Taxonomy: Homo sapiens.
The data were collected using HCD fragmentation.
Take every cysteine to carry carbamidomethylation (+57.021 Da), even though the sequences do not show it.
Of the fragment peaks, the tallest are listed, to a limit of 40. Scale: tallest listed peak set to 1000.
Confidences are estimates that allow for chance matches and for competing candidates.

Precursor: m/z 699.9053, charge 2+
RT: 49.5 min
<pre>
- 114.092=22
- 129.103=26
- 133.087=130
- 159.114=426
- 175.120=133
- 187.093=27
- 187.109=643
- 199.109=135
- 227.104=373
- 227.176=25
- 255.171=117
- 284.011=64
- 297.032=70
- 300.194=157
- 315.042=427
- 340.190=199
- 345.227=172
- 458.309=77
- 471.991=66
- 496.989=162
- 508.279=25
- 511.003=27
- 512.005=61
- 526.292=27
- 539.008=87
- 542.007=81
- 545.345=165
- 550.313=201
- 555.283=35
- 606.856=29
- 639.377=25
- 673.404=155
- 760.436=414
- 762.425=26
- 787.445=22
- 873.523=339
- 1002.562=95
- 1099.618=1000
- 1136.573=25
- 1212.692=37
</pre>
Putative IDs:
* SVLPELSQSLGLR	0.99
PTMs: none
Molecular formula: C61H107N17O20
Monoisotopic mass: 1397.7878 Da
Precursor mass error: +5.9 ppm
From protein: Mitochondrial mRNA pseudouridine synthase RPUSD3 (RPUSD3, Q6P087)
Neutral mass: 1397.796 Da
Residues whose order the peaks leave open: S1-V2, G11-L12
Explained peaks:
<pre>
- 114.092=22 ?
- 129.103=26 ?
- 133.087=130 ?
- 159.114=426 a(2)
- 175.120=133 y(1)
- 187.093=27 ?
- 187.109=643 b(2)
- 199.109=135 internal PE-CO
- 227.104=373 internal PE
- 227.176=25 ?
- 255.171=117 ?
- 284.011=64 ?
- 297.032=70 ?
- 300.194=157 b(3)
- 315.042=427 ?
- 340.190=199 internal LPE
- 345.227=172 y(3)
- 458.309=77 y(4)
- 471.991=66 ?
- 496.989=162 ?
- 508.279=25 b(5)-H2O
- 511.003=27 ?
- 512.005=61 ?
- 526.292=27 b(5)
- 539.008=87 ?
- 542.007=81 ?
- 545.345=165 y(5)
- 550.313=201 y(10) 2+
- 555.283=35 internal PELSQ
- 606.856=29 y(11) 2+
- 639.377=25 b(6)
- 673.404=155 y(6)
- 760.436=414 y(7)
- 762.425=26 ?
- 787.445=22 ?
- 873.523=339 y(8)
- 1002.562=95 y(9)
- 1099.618=1000 y(10)
- 1136.573=25 ?
- 1212.692=37 ?
</pre>